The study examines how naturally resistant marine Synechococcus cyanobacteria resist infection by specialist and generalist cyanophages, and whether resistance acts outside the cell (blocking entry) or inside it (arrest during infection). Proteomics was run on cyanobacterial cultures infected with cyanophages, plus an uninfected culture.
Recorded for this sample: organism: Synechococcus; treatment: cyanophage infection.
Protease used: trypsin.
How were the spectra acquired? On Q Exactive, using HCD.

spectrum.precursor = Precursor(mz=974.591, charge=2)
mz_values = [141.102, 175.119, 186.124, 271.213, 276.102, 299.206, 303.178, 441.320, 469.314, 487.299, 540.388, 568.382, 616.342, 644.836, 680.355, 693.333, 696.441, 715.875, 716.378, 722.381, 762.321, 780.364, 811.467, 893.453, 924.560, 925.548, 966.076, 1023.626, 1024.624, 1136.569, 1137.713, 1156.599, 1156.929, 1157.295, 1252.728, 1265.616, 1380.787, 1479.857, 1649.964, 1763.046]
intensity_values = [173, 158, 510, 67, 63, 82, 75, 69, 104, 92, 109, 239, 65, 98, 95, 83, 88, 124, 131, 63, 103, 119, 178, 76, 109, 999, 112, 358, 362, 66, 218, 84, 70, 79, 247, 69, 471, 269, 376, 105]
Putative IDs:
- K[Carbamidomethyl]IGLVQDLVPVLEQIAR, probability 55%
- [Carbamidomethyl]-KIGLVQDLVPVLEQIAR, probability 35%
Measured neutral mass: 1947.167 Da
Peaks accounted for (top candidate): 175.119 = y1 +R, 487.299 = y4 +QIA, 616.342 = y5 +E, 925.548 = y8 +PVL, 1024.624 = y9 +V, 1252.728 = y11 +DL, 1380.787 = y12 +Q, 1479.857 = y13 +V, 1649.964 = y15 +GL, 1763.046 = y16 +I, 299.206 = b2 +K[Carbamidomethyl]I, 469.314 = b4 +GL, 568.382 = b5 +V, 696.441 = b6 +Q, 811.467 = b7 +D, 924.560 = b8 +L, 1023.626 = b9 +V, 271.213 = a2, 441.320 = a4, 540.388 = a5, 966.076 = p-NH3^2+